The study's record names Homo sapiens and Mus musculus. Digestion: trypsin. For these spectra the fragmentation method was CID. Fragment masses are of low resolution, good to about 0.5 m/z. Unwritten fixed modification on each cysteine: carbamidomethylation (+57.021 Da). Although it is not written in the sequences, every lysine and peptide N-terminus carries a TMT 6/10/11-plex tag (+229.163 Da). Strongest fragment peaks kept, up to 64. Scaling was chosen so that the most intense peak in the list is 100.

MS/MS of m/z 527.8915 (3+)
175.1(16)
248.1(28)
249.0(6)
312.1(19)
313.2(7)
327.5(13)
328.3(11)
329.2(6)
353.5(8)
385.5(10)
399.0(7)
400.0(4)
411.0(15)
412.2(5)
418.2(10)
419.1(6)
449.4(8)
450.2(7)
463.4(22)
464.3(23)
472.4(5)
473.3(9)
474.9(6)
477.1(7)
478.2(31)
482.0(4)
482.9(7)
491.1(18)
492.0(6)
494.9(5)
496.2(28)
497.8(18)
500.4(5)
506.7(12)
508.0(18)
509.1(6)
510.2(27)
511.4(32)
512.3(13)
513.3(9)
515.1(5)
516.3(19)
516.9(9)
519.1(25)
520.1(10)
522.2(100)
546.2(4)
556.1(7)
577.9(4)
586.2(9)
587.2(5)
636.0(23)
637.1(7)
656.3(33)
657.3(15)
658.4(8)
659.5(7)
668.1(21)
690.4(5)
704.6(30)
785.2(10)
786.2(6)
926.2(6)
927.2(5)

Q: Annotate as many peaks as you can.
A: 175.1: y_1 | 312.1: y_2 | 411.0: y_3 | 412.2: y_3 iso1 | 473.3: y_7++ | 477.1: b_2 | 522.2: precursor-H2O+++ | 586.2: b_7++ | 636.0: b_8++ | 656.3: y_5 | 657.3: y_5 iso1 | 704.6: b_9++ | 785.2: y_6 | 786.2: y_6 iso1 | 926.2: b_5

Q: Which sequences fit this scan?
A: CSCCEMNVHR
Confidence: confident, 99%

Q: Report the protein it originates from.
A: Protein kinase C gamma type (PRKCG, P05129, Homo sapiens), residues 131 to 140 (shared; other genes: 1).

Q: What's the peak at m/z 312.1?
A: The signal at m/z 312.1 is annotated y_2: the last 2 residues (HR), charge 1+.

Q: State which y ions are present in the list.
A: y1, y2, y3, y5, y6 and y7.